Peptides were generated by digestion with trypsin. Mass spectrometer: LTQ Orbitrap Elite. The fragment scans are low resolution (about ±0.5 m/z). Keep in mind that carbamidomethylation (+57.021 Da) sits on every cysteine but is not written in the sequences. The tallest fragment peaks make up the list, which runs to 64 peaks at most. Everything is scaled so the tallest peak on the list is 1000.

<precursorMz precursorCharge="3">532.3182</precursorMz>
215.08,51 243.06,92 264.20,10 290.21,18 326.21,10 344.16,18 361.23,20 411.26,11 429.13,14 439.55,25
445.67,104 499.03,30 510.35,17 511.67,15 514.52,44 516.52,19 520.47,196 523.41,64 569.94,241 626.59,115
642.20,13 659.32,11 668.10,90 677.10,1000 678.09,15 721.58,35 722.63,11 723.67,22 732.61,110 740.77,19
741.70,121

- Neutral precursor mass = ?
  It comes to 1593.933 Da, via (m/z − 1.00728) × 3.

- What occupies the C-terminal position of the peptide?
  Lysine, written K.

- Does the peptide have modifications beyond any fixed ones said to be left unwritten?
  Reportable modification: yes; a heavy SILAC label on R14 and a SILAC label on K15.

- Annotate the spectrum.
  523.41 (y(4)); 721.58 (y(6)); 361.23 (y(6)^2); 499.03 (y(9)^2); 569.94 (y(11)^2); 626.59 (y(12)^2); 677.10 (y(13)^2); 741.70 (y(14)^2); 243.06 (b(2)); 668.10 (y(13)-H2O^2); 732.61 (y(14)-H2O^2); 215.08 (a(2)); 722.63 (y(6)+i)

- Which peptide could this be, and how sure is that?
  IETIAASSTPTPIR(+6.02)K(+4.03)
Probability: 99%